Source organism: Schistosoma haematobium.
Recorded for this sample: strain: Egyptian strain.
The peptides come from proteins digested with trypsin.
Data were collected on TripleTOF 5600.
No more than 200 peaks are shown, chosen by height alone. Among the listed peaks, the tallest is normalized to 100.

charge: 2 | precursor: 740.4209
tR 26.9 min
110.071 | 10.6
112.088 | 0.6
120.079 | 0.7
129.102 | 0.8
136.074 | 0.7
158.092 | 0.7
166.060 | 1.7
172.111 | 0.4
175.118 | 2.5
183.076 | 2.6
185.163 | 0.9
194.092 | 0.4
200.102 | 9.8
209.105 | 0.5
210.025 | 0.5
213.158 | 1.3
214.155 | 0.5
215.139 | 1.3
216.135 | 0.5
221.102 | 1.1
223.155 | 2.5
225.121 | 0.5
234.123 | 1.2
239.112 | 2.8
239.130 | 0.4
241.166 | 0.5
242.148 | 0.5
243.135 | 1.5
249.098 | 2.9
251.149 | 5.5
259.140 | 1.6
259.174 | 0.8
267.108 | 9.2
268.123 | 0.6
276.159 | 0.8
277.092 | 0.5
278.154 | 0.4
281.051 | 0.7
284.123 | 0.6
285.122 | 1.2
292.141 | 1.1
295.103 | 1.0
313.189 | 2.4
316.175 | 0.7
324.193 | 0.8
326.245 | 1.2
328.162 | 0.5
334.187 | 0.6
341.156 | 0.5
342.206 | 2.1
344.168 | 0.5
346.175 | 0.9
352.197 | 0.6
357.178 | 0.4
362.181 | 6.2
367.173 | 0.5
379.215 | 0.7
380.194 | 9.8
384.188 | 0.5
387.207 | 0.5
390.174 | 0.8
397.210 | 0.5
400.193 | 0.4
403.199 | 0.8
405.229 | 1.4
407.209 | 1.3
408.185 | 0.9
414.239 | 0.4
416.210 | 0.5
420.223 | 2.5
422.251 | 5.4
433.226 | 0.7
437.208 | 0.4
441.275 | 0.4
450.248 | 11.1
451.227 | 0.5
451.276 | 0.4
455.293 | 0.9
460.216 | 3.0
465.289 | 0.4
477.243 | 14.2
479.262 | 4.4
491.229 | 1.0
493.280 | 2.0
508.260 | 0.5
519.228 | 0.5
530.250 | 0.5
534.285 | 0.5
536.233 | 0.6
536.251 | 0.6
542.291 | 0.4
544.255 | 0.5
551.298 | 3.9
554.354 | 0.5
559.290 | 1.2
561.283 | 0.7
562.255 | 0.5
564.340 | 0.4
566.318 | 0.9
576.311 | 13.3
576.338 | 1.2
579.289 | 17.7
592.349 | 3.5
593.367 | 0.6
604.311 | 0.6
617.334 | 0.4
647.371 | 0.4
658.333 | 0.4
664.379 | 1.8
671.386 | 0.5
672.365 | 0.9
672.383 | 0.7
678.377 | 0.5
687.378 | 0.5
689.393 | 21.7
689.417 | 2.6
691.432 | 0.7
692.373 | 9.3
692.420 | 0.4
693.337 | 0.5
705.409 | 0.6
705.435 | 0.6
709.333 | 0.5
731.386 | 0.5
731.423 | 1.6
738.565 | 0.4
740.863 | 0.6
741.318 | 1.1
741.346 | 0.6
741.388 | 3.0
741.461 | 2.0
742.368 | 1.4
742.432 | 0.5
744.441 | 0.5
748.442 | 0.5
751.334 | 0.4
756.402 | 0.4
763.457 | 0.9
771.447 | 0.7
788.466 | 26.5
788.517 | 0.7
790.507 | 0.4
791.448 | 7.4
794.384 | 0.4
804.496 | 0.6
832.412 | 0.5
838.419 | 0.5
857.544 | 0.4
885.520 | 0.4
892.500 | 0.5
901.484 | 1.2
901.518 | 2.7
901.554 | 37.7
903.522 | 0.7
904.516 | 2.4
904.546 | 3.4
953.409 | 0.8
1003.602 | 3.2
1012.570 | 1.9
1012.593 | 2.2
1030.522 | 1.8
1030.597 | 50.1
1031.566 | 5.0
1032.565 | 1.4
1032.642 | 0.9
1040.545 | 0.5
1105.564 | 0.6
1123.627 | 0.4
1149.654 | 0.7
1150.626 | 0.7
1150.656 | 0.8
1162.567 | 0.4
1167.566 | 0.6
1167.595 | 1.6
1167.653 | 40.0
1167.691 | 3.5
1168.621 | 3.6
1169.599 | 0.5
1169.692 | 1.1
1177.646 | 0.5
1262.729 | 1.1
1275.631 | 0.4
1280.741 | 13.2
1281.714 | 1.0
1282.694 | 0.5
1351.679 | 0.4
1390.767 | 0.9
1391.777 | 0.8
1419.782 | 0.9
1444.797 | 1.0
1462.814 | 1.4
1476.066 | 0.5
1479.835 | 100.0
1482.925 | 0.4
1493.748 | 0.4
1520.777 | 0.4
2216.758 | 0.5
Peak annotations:
m/z 175.118: y1
m/z 420.223: y4
m/z 477.243: y5
m/z 576.311: y6
m/z 689.393: y7
m/z 788.466: y8
m/z 901.554: y9
m/z 451.276: y9++
m/z 1030.597: y10
m/z 1167.653: y11
m/z 1280.741: y12
m/z 200.102: b2
m/z 313.189: b3
m/z 450.248: b4
m/z 579.289: b5
m/z 692.373: b6
m/z 791.448: b7
m/z 904.516: b8
m/z 1003.602: b9
m/z 158.092: y1-NH3
m/z 259.140: y2-NH3
m/z 346.175: y3-NH3
m/z 403.199: y4-NH3
m/z 460.216: y5-NH3
m/z 559.290: y6-NH3
m/z 671.386: y7-H2O
m/z 672.365: y7-NH3
m/z 771.447: y8-NH3
m/z 1012.570: y10-H2O
m/z 1149.654: y11-H2O
m/z 1150.626: y11-NH3
m/z 1262.729: y12-H2O
m/z 1390.767: y13-H2O
m/z 183.076: b2-NH3
m/z 433.226: b4-NH3
m/z 561.283: b5-H2O
m/z 562.255: b5-NH3
m/z 172.111: a2
m/z 422.251: a4
m/z 551.298: a5
m/z 664.379: a6
m/z 731.423: p-H2O++
m/z 1479.835: p
m/z 215.139: internal-EI-CO
m/z 223.155: internal-IH-CO
m/z 243.135: internal-EI
m/z 249.098: internal-HE-H2O
m/z 251.149: internal-IH
m/z 267.108: internal-HE
m/z 324.193: internal-EIV-H2O
m/z 326.245: internal-IVL
m/z 342.206: internal-EIV
m/z 362.181: internal-IHE-H2O
m/z 380.194: internal-IHE
m/z 479.262: internal-HEIV
m/z 493.280: internal-IHEI
m/z 110.071: imm. H
m/z 112.088: imm. R-NH3
m/z 1150.656: y11-H2O M+1
m/z 1391.777: y13-H2O M+1
Likeliest peptide: AQIHEIVLVGGSTR
Confidence: 99%
Chemical formula: C64H110N20O20 | Calculated monoisotopic mass: 1478.8205 Da | Mass error: +4.5 ppm | Share of listed intensity explained: 80% | Cleavages seen: 10 of 13